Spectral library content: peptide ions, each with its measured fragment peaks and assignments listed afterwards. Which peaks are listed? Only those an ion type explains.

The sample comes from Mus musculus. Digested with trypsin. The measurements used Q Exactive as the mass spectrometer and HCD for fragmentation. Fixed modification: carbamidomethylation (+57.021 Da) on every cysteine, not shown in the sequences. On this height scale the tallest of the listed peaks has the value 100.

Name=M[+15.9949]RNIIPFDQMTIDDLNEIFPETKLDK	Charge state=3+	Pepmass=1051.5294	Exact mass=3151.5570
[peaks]
243.135 | 11 <internal-EI>
262.141 | 6 <y2>
357.177 | 2 <internal-LNE>
360.156 | 2 <internal-PFD>
375.224 | 5 <y3>
415.737 | 3 <y7(2+)>
456.245 | 3 <internal-PETK>
488.216 | 8 <internal-PFDQ>
503.322 | 5 <y4>
531.275 | 5 <b4>
566.285 | 5 <b9(2+)>
580.357 | 13 <b5-64>
604.367 | 5 <y5>
619.258 | 5 <internal-PFDQM>
644.357 | 100 <b5>
673.326 | 7 <b11-18(2+)>
684.360 | 3 <internal-PETKLD>
720.307 | 5 <internal-PFDQMT>
723.889 | 5 <y12(2+)>
781.410 | 6 <y13(2+)>
830.464 | 51 <y7>
853.897 | 7 <b14(2+)>
888.468 | 6 <b7>
977.535 | 37 <y8>
1003.506 | 13 <b8>
1030.196 | 13 <precursor-64(3+)>
1031.988 | 11 <b17(2+)>
1045.517 | 6 <precursor-18(3+)>
1088.525 | 5 <b18(2+)>
1090.622 | 21 <y9>
1131.563 | 10 <b9>
1162.079 | 5 <b19(2+)>
1219.665 | 9 <y10>
1255.134 | 10 <y21(2+)>
1262.612 | 9 <b10>
1333.703 | 16 <y11>
1345.661 | 3 <b11-18>
1363.659 | 3 <b11>
1446.765 | 6 <y12>
1476.733 | 5 <b12>
1561.825 | 5 <y13>
1591.756 | 4 <b13>
1659.841 | 3 <y14-17>
1676.844 | 15 <y14>
1706.807 | 5 <b14>
1890.976 | 3 <y16>
1891.974 | 5 <y16+i>
END
Probability correct: 0.99

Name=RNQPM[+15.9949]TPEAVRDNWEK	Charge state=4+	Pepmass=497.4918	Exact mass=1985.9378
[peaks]
147.113 | 27 <y1>
159.092 | 10 <imm(W)>
181.097 | 8 <internal-TP-18>
199.107 | 7 <internal-TP>
200.110 | 11 <b3(2+)>
227.104 | 6 <internal-PE>
230.078 | 4 <internal-DN>
245.096 | 6 <internal-PM[+15.9949]>
248.636 | 13 <b4(2+)>
254.125 | 4 <b2-17>
258.146 | 11 <y2-18>
271.152 | 21 <b2>
276.156 | 11 <y2>
298.141 | 4 <internal-PEA>
322.155 | 9 <b5(2+)>
346.145 | 4 <internal-PM[+15.9949]T>
371.216 | 24 <a3>
382.185 | 7 <b3-17>
399.211 | 100 <b3>
415.209 | 12 <y10(3+)>
481.493 | 4 <precursor-64(4+)>
481.745 | 4 <precursor-64(4+)+i>
492.995 | 3 <precursor-18(4+)>
493.241 | 4 <precursor-17(4+)>
509.261 | 15 <y8(2+)>
530.255 | 9 <y13(3+)>
573.783 | 14 <y9(2+)>
576.281 | 6 <y4>
622.308 | 91 <y10(2+)>
626.276 | 4 <b5-17>
663.827 | 8 <y11-18(2+)>
668.340 | 2 <internal-PEAVRD>
672.833 | 26 <y11(2+)>
737.349 | 6 <y12-18(2+)>
746.351 | 6 <y12(2+)>
847.413 | 4 <y6>
1017.512 | 5 <y8>
1146.562 | 6 <y9>
END
Probability correct: 0.99